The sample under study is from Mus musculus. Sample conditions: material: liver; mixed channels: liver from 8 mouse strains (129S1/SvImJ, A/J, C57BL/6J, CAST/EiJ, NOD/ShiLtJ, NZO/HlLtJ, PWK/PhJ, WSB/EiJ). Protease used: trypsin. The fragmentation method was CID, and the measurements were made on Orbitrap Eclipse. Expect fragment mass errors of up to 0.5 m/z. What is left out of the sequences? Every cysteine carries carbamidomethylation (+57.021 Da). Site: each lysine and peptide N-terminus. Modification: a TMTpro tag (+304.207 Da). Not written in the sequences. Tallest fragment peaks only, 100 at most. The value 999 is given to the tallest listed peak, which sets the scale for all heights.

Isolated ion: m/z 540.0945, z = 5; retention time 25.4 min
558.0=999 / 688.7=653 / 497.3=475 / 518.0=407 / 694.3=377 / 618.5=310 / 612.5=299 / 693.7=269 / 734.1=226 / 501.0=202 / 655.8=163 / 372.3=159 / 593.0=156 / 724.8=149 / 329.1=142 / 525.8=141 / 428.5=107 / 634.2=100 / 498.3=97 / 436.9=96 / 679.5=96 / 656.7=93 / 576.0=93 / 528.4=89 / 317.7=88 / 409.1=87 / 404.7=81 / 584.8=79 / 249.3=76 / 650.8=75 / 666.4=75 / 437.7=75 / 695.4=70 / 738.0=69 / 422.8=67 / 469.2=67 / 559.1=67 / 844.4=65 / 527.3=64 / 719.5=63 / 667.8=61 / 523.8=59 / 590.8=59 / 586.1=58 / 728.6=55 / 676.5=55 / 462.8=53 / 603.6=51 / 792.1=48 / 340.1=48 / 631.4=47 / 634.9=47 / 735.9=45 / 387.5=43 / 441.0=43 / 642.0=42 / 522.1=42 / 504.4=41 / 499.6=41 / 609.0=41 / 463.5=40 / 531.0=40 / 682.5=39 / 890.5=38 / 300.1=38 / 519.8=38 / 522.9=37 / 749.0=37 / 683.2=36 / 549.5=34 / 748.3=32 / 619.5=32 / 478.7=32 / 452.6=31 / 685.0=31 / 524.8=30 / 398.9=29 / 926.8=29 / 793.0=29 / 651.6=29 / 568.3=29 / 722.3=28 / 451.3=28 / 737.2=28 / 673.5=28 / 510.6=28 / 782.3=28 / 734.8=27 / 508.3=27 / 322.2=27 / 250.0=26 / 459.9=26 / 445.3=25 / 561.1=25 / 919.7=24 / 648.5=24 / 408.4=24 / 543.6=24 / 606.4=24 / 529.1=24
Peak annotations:
- y3, 329.1
- y5, 497.3
- y6, 634.2
- y6++, 317.7
- y11++, 612.5
- y12++, 694.3
- y14+++, 528.4
- b6++, 436.9
- b7++, 501.0
- b8++, 558.0
- b10++, 655.8
- b13+++, 576.0
- b14+++, 618.5
- b16+++, 688.7
- b17+++, 734.1
- y5 13C, 498.3
Possible sequences:
#1 RPAGSVQNPVYHNQPLHPAPGR: very strong
Chemical formula: C113[13C]7H187N37[15N]2O32
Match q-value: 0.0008
Protein's organism: Mus musculus
Neutral mass: 2695.436 Da
Order not fixed by the main ion series: R1-V6, P9-V10, H12-N13, P15-L16, P18-A19, P20-R22